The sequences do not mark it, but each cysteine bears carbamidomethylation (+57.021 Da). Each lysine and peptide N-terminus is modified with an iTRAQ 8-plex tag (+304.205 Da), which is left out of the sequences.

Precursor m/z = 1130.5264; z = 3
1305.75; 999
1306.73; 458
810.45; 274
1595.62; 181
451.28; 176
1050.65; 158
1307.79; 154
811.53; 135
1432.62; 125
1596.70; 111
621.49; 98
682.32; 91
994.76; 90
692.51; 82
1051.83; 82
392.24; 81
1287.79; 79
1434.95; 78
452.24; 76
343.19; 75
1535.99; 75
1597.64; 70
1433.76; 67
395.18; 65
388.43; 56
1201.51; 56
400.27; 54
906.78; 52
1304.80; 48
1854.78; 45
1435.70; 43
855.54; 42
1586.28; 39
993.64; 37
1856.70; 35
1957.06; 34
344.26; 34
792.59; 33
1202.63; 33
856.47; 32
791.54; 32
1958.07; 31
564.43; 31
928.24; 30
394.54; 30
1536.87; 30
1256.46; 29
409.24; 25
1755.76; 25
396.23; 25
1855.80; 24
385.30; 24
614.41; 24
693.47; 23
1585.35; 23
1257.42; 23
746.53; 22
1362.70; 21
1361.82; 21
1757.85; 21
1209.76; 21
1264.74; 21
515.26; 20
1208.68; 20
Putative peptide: M(+15.99)TEQLM(+15.99)MCAYCVTEPSAGSDVAGIK 0.45; alternatively M(+15.99)TEQLMM(+15.99)CAYCVTEPSAGSDVAGIK 0.40
Ions assigned under the best match: y1 at 451.28, y2 at 564.43, y3 at 621.49, b3 at 682.32, y4 at 692.51, y4 isotope at 693.47, y5 at 791.54, b4 at 810.45, b4 isotope at 811.53, y7 at 993.64, y8 at 1050.65, y8 isotope at 1051.83, b7 at 1201.51, b7 isotope at 1202.63, y10 at 1208.68, y11-18 at 1287.79, y11 at 1305.75, y11 isotope at 1306.73, b9 at 1432.62, b9 isotope at 1433.76, y12 at 1434.95, y13 at 1535.99, y13 isotope at 1536.87, b10 at 1595.62, b10 isotope at 1596.70, b11 at 1755.76, b12 at 1854.78, b12 isotope at 1855.80

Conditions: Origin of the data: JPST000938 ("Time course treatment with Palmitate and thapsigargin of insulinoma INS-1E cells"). In terms of species, the sample is from Rattus rattus. Experimental condition: material: INS-1E insulinoma cells; strain: INS-1E. The digesting enzyme was trypsin. Instrument: LTQ Orbitrap Velos (fragmentation by CID). Low-resolution MS/MS; allow 0.5 m/z on fragment masses.